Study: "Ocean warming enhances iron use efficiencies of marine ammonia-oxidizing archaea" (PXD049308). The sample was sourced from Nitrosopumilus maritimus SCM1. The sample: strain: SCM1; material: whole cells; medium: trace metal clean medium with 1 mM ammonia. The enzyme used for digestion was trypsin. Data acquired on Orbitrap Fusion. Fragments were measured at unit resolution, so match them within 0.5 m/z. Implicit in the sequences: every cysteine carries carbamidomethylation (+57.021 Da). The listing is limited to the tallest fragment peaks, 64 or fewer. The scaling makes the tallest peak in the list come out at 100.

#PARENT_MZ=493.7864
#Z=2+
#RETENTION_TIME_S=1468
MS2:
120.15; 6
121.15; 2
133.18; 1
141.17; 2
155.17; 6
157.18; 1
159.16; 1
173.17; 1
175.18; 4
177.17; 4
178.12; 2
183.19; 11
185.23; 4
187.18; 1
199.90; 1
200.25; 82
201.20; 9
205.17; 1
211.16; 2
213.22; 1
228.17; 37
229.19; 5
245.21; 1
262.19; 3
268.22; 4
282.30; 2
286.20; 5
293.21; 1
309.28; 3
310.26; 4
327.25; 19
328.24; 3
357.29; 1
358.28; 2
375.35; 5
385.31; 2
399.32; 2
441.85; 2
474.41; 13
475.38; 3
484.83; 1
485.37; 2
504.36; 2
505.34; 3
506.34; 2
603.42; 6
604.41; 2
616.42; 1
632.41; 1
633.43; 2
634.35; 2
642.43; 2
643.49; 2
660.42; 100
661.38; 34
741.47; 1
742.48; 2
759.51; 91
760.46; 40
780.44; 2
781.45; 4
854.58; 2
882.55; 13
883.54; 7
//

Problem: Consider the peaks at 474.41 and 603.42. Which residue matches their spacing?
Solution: Here the gap is 129.01, a match for glutamate (E) with its residue mass of 129.04.

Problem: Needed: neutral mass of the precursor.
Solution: Take the m/z, subtract 1.00728, multiply what remains by 2, and you get 985.558 Da.

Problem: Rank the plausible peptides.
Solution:
1. NLVGEVISR [99%]

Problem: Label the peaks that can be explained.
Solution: [(175.18, "y1"), (200.25, "a2"), (228.17, "b2"), (262.19, "y2"), (309.28, "b3-H2O"), (310.26, "b3-NH3"), (327.25, "b3"), (375.35, "y3"), (474.41, "y4"), (475.38, "y4+i"), (603.42, "y5"), (604.41, "y5+i"), (642.43, "y6-H2O"), (660.42, "y6"), (661.38, "y6+i"), (759.51, "y7"), (760.46, "y7+i")]

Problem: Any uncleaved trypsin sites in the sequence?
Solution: It has none.